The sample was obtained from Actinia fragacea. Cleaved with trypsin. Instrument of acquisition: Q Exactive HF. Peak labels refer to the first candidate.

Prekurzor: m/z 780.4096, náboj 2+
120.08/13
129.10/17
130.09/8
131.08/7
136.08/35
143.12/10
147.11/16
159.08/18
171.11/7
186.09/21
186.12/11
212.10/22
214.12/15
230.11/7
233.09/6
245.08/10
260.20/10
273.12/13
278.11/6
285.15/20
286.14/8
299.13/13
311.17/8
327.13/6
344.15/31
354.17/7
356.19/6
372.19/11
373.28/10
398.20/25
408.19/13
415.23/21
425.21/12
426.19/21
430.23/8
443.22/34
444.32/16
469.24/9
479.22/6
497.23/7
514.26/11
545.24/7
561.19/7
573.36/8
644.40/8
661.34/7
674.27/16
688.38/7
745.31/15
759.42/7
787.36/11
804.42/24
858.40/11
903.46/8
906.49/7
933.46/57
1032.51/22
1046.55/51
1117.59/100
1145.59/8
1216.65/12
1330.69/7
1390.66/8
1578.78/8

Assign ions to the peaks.
y_10 1117.59, y_8 933.46, y_9 1046.55, b_5 443.22, b_4 344.15, y_7 804.42, b_3-H2O 212.10, a_5 415.23, b_5-NH3 426.19, internal-AN 186.09, internal-ANV 285.15, b_2 159.08, y_1-H2O 129.10, y_4 444.32, y_1 147.11, internal-NV 214.12, internal-SAN 273.12, y_11 1216.65, b_5-H2O 425.21, internal-SANV 372.19, b_6 514.26, internal-NV-CO 186.12, y_3 373.28, y_2 260.20, internal-VA-CO 143.12, y_5 573.36, y_6 644.40, y_1-NH3 130.09, b_6-NH3 497.23, b_3 230.11, a_2 131.08, y_12 1330.69, internal-VA 171.11, internal-ANVA 356.19, b_4-NH3 327.13

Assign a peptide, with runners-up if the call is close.
ASANVAIEC[Carbamidomethyl]AEALLK
Confidence in the match: almost certain